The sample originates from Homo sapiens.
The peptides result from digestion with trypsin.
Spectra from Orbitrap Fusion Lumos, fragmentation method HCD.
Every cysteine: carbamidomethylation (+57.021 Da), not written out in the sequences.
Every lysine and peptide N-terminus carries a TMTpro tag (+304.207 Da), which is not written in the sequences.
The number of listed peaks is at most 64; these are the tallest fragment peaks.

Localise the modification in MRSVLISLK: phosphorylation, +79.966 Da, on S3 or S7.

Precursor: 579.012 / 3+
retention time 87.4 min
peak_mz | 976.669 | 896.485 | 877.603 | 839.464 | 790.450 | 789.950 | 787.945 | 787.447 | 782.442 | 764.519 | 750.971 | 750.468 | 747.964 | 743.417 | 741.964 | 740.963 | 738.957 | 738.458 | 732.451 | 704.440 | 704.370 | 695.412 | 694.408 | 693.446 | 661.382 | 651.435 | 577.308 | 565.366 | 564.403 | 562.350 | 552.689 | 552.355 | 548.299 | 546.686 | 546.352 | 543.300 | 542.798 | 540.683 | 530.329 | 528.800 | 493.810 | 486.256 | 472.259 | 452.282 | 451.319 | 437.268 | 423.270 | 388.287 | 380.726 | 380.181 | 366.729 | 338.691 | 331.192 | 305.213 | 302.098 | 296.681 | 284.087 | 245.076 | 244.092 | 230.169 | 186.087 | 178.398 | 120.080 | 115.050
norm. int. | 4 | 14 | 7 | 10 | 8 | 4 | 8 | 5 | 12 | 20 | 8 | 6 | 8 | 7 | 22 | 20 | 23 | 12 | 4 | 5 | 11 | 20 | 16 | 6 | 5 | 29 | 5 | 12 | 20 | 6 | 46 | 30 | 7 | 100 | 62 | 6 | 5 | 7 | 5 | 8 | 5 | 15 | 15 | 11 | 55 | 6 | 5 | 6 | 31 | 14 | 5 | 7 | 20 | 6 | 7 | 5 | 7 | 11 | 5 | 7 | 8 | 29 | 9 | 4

The site of modification is S3; the peptide is MRS[Phospho]VLISLK. The evidence from b5++ at 486.256, y3 at 651.435 and y4 at 764.519 fits S3 and not S7.

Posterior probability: 99%
Ion assignments: 296.681 is b2++, 305.213 is whole tag, 331.192 is b3-H3PO4++, 380.181 is b3++, 380.726 is b4-H3PO4++, 437.268 is b5-H3PO4++, 451.319 is y1, 486.256 is b5++, 493.810 is b6-H3PO4++, 542.798 is b6++, 543.300 is b6++ isotope, 546.352 is parent-H3PO4+++, 546.686 is parent-H3PO4+++ isotope, 564.403 is y2, 577.308 is b7-H2O++, 651.435 is y3, 661.382 is b3-H3PO4, 764.519 is y4, 877.603 is y5, 976.669 is y6